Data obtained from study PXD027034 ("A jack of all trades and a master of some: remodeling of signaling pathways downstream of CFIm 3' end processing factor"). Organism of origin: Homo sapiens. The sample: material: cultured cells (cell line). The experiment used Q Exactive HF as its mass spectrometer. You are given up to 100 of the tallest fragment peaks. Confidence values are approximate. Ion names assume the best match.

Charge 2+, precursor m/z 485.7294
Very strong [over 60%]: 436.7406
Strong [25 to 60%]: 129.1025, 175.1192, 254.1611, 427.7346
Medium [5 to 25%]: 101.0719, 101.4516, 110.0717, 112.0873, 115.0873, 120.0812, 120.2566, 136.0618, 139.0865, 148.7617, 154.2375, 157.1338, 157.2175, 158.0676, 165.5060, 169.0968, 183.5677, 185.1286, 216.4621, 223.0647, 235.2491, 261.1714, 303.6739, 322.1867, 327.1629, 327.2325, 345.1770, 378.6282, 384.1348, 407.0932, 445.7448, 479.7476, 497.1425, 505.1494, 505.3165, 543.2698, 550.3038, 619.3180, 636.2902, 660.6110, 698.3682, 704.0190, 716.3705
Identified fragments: 175.12 = y1; 550.30 = y4; 254.16 = b2; 619.32 = y5-98; 716.37 = y6-98; 698.37 = b6-98; 436.74 = precursor-98^2; 112.09 = Imm-R-17; 120.08 = Imm-F
Candidate sequences:
#1 RPS[Phospho]VFER 95%
Modified residues: phosphorylation on S3
Explained intensity: 41%
Bonds covered: 3 of 6
Protein match: Zinc finger CCCH domain-containing protein 13 (ZC3H13, Q5T200)
Protein's organism: Homo sapiens